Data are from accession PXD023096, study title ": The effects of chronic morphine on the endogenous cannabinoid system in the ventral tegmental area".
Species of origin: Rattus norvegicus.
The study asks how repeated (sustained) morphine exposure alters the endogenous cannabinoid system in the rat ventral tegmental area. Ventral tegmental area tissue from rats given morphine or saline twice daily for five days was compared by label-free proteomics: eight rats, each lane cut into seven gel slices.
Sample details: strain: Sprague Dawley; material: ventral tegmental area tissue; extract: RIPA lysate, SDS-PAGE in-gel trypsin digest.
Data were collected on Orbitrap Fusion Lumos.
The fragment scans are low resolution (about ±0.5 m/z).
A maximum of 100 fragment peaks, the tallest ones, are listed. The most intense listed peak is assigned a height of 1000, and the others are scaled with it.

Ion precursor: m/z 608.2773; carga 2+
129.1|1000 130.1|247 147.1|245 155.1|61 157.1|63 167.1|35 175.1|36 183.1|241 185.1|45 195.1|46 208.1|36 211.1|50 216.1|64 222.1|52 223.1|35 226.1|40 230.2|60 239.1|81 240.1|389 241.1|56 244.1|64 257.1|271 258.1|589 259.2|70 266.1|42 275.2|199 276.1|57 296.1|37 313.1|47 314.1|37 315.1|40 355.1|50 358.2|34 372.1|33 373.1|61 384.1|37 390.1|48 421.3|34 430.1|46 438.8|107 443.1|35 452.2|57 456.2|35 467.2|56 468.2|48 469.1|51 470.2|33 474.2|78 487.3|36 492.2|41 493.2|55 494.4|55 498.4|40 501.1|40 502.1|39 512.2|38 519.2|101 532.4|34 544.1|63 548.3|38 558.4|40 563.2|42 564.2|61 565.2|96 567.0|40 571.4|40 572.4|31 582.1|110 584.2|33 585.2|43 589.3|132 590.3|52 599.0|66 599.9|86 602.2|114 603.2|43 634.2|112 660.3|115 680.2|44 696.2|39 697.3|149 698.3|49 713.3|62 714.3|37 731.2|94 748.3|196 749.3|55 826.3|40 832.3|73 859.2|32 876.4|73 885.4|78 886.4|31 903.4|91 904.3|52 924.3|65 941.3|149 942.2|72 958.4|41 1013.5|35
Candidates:
1) [Ammonia-loss]-QVEKNDEDQK 99%
PTMs: ammonia loss on the N-terminus
Calculated mass: 1214.5415 Da
Precursor error: -1.2 ppm
Intensity explained: 50%
Cleavages seen: 8 of 9
Measured neutral mass: 1214.540 Da
Residues whose order the peaks leave open: Q1-V2
Assignments: y(1)-H2O 129.1, y(1) 147.1, a(2) 183.1, b(2) 211.1, y(2)-H2O 257.1, y(2)-NH3 258.1, y(2) 275.2, y(3)-H2O 372.1, y(3)-NH3 373.1, y(3) 390.1, y(7)²⁺ 438.8, y(4) 519.2, b(5)-H2O 564.2, b(5)-NH3 565.2, b(5) 582.1, y(5) 634.2, b(6) 697.3, b(6) iso1 698.3, y(6)-NH3 731.2, y(6) 748.3, y(6) iso1 749.3, b(7) 826.3, y(7) 876.4, b(8)-NH3 924.3, b(8) 941.3, b(8) iso1 942.2